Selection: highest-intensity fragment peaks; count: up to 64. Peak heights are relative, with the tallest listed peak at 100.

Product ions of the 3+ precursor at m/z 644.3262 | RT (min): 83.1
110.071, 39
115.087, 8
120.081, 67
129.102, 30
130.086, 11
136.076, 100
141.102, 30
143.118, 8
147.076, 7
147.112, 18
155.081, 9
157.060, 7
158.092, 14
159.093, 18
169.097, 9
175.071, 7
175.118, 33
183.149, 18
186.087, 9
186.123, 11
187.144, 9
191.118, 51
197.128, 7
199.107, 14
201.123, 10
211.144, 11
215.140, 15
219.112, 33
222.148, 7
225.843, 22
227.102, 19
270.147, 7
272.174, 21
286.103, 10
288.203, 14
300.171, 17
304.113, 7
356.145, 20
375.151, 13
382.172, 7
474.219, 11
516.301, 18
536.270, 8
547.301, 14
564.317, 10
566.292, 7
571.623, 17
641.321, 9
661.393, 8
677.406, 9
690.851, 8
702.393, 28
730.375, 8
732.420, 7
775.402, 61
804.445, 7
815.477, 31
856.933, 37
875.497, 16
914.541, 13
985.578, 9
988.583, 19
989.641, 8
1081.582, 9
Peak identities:
- 147.112: y1 +K
- 564.317: y4 +TK[+57.0215]M
- 677.406: y5 +L
- 1081.582: y9
- 775.402: y13++
- 856.933: y14++ +Y
- 571.623: y14+++
- 219.112: b2 +AF
- 382.172: b3 +Y
- 129.102: y1-H2O
- 130.086: y1-NH3
- 191.118: a2
- 356.145: PEE internal
- 120.081: imm F
- 136.076: imm Y
Candidate: AFYPEEISSMVLTK[+57.0215]MK
Conf.: 0.30
Not ruled out: AFYPEEISSMVLTKM[+57.0215]K, probability 0.05; another sequence or form, probability 0.65
These differ only in where the modification sits.
Observed mass: 1929.957 Da

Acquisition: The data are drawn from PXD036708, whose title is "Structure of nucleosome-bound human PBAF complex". The sample was prepared from Homo sapiens. Experimental condition: strain: Expi293F; material: purified recombinant PBAF complex bound to acetylated nucleosome; treatment: DSS cross-linking with ADP-BeF3. Enzyme used for proteolysis: trypsin. Instrument: Q Exactive; fragmentation: HCD.